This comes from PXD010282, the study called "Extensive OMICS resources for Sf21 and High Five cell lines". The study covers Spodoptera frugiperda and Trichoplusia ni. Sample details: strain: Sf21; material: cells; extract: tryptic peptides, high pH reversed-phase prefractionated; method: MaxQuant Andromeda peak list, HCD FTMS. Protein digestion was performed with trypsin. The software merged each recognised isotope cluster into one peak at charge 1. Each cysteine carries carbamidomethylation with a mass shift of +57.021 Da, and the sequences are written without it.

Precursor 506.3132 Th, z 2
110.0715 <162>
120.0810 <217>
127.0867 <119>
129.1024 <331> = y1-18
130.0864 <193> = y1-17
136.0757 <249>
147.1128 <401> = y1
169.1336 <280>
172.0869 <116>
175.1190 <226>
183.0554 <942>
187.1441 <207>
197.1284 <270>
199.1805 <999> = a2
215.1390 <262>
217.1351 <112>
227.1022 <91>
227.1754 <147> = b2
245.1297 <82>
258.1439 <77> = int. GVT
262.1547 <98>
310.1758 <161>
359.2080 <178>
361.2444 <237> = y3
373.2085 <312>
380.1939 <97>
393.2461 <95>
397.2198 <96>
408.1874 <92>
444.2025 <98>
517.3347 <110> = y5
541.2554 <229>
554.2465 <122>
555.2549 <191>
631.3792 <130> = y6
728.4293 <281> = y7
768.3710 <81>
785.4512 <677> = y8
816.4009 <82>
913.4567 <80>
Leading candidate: LIGPNGVTLK (prob. 0.99)
Mods: none | Molecular formula: C46H82N12O13 | Precursor mass error: -0.6 ppm | Cleavages seen: 6 of 9 | Observed mass: 1010.612 Da | Order taken from the database: G6-V7, T8-L9